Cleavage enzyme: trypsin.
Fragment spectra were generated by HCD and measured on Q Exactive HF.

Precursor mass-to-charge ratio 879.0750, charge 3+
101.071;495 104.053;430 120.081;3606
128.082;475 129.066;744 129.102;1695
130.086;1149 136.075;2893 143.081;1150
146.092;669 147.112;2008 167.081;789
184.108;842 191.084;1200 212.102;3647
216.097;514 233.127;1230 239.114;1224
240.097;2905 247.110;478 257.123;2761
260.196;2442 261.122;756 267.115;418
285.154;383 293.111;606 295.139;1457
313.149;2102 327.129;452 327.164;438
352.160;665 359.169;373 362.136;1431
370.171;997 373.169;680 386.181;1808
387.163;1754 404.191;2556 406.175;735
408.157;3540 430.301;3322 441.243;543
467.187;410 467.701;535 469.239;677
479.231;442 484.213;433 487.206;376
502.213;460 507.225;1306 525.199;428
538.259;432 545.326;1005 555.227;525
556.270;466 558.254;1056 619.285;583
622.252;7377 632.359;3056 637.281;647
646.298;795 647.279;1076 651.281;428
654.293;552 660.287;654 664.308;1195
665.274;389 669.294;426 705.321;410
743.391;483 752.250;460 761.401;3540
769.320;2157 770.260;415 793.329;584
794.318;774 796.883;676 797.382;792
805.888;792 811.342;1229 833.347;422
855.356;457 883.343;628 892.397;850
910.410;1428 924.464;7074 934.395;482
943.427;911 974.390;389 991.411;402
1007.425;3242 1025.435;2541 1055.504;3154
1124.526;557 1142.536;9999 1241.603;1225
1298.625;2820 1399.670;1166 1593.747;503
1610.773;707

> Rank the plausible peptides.
* QQFPYM(+15.99)VDPNTGVSMYESDGIIK (0.99)

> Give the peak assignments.
101.07  a(1)
104.05  Imm-M
120.08  Imm-F
129.10  y(1)-H2O
130.09  y(1)-NH3
136.08  Imm-Y
147.11  y(1)
184.11  internal PN-CO
212.10  internal PN
216.10  internal NT
233.13  internal PY-CO
239.11  b(2)-H2O
240.10  b(2)-NH3
247.11  internal M(+15.99)V
257.12  b(2)
260.20  y(2)
261.12  internal PY
293.11  internal YE
295.14  internal PNT-H2O
313.15  internal PNT
327.13  internal DPN
362.14  internal M(+15.99)VD
370.17  internal PNTG
373.17  internal SDGI
386.18  b(3)-H2O
387.16  b(3)-NH3
404.19  b(3)
408.16  internal PYM(+15.99)
430.30  y(4)
469.24  internal PNTGV
484.21  b(4)-NH3
507.23  internal PYM(+15.99)V
525.20  internal YM(+15.99)VD
545.33  y(5)
555.23  internal FPYM(+15.99)
556.27  internal PNTGVS
622.25  internal PYM(+15.99)VD
632.36  y(6)
646.30  b(5)-H2O
647.28  b(5)-NH3
664.31  b(5)
743.39  y(7)-H2O
761.40  y(7)
793.33  b(6)-H2O
794.32  b(6)-NH3
796.88  y(15)-H2O 2+
797.38  y(15)-H2O 2+ iso1
805.89  y(15) 2+
811.34  b(6)
892.40  b(7)-H2O
910.41  b(7)
924.46  y(8)
1007.43  b(8)-H2O
1025.44  b(8)
1055.50  y(9)
1124.53  y(10)-H2O
1142.54  y(10)
1241.60  y(11)
1298.63  y(12)
1399.67  y(13)
1593.75  y(15)-NH3
1610.77  y(15)

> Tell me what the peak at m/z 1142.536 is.
The peak at m/z 1142.536 is the ion y(10), which here means the last 10 residues (SMYESDGIIK), charge 1+.

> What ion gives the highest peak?
It is y(10) at m/z 1142.536: the last 10 residues (SMYESDGIIK), charge 1+.